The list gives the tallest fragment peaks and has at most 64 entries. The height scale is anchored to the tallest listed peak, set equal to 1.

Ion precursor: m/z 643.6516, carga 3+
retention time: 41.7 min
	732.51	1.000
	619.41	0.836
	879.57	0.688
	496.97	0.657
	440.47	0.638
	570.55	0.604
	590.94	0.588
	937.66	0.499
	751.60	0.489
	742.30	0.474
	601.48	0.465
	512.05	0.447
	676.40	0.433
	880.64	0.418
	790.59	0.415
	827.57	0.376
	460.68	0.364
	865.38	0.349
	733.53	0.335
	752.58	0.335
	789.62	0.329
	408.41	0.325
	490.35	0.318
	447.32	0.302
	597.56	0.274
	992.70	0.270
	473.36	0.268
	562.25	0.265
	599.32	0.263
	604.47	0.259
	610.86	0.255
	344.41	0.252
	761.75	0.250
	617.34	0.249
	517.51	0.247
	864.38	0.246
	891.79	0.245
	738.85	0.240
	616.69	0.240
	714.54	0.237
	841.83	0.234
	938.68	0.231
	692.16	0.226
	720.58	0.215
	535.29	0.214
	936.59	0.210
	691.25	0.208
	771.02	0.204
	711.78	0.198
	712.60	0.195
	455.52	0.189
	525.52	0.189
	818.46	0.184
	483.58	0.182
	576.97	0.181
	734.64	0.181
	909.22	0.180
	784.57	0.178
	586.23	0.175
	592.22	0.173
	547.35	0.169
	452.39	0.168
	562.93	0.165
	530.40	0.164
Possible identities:
* (cam)-FNKPFVFLM(ox)IEQNTK | 65%
* FNK(cam)PFVFLM(ox)IEQNTK | 5%
Neutral mass: 1927.933 Da
Fragment assignments under the best match: 440.47 = y7++; 447.32 = b3; 473.36 = y4-NH3; 490.35 = y4; 496.97 = y8++; 570.55 = y9++; 599.32 = b9++; 619.41 = y5; 720.58 = b11++; 732.51 = y6; 733.53 = y6 isotope; 742.30 = y12++; 784.57 = b12++; 790.59 = b6; 841.83 = b13++; 879.57 = y7; 880.64 = y7 isotope; 937.66 = b7; 938.68 = b7 isotope; 992.70 = y8

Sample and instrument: Organism(s): Homo sapiens. Experimental condition: material: cerebrospinal fluid; clinical group: pneumococcal meningitis; time: hospital admission, before antibiotics. Proteolytic enzyme: trypsin. The instrument was LTQ Orbitrap, and the fragmentation method was CID. Low-resolution MS/MS; allow 0.5 m/z on fragment masses.